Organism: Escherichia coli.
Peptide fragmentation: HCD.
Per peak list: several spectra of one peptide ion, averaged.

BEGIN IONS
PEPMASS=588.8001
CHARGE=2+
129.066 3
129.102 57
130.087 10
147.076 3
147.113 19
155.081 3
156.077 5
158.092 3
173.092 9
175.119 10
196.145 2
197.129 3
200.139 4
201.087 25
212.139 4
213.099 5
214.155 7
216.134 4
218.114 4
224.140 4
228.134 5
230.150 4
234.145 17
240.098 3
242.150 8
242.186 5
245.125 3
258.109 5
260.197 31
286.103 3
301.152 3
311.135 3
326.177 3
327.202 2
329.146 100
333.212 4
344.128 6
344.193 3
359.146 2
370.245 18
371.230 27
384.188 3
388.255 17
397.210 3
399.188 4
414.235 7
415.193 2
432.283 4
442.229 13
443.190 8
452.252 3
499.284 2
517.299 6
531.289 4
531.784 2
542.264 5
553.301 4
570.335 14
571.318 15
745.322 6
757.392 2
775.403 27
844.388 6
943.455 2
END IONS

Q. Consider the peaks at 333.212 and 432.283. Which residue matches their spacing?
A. Gap: 99.071 | Match: valine (V) | Residue mass: 99.068

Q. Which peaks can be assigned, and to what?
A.
m/z 147.113: y1
m/z 234.145: y2
m/z 333.212: y3
m/z 432.283: y4
m/z 775.403: y7
m/z 452.252: y8^2+
m/z 531.289: y10^2+
m/z 745.322: b7
m/z 844.388: b8
m/z 943.455: b9
m/z 129.102: y1-18
m/z 130.087: y1-17
m/z 216.134: y2-18
m/z 757.392: y7-18
m/z 384.188: b4-18
m/z 531.784: y10^2+ iso1

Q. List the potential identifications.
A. {"DGTKPMDVVSK": "high"}